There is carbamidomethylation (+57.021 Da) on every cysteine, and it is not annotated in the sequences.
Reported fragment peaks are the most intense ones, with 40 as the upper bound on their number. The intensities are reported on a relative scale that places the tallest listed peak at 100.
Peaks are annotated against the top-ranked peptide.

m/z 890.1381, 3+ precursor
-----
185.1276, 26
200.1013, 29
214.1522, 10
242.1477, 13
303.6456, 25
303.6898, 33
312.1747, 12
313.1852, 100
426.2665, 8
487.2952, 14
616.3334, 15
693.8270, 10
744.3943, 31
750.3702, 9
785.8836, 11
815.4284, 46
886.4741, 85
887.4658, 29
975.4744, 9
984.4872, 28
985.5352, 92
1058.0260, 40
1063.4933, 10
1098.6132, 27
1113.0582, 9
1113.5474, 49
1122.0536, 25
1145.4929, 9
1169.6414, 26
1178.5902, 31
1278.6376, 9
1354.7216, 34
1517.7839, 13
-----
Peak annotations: 185.1276 = b2 | 200.1013 = int AQ | 214.1522 = int QI-CO | 242.1477 = int QI | 313.1852 = b3 | 426.2665 = b4 | 487.2952 = y4 | 616.3334 = y5 | 744.3943 = y6 | 750.3702 = b13 2+ | 785.8836 = b14 2+ | 815.4284 = y7 | 886.4741 = y8 | 975.4744 = y18-H2O 2+ | 984.4872 = y18 2+ | 985.5352 = y9 | 1058.0260 = y19 2+ | 1098.6132 = y10 | 1113.0582 = y20-H2O 2+ | 1113.5474 = y20-NH3 2+ | 1122.0536 = y20 2+ | 1169.6414 = y11 | 1178.5902 = y21 2+ | 1354.7216 = y13 | 1517.7839 = y14
Putative IDs:
1. IAQIQFAQNHYGQAIVAAQEALQR (firm, 99%)
Mods: none; Theoretical neutral mass: 2667.3881 Da; Precursor mass error: +1.6 ppm; Cleavages seen: 15 of 23; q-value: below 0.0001; Residues whose order the peaks leave open: I1-A2, A7-H10, G12-Q13, A21-R24

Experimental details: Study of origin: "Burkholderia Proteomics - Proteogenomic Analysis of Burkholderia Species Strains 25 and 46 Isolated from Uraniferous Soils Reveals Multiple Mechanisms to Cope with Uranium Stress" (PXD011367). This sample is of Burkholderia sp. H5.7(2011) origin. Conditions of this sample: strain: SRS-46; genome: SAMN08567954; material: cells; treatment: untreated (no uranium); dose: 0 µM uranium; time: 1 day; medium: 4 M medium with 0.04% yeast extract. Digestion enzyme: trypsin. Measured on Q Exactive.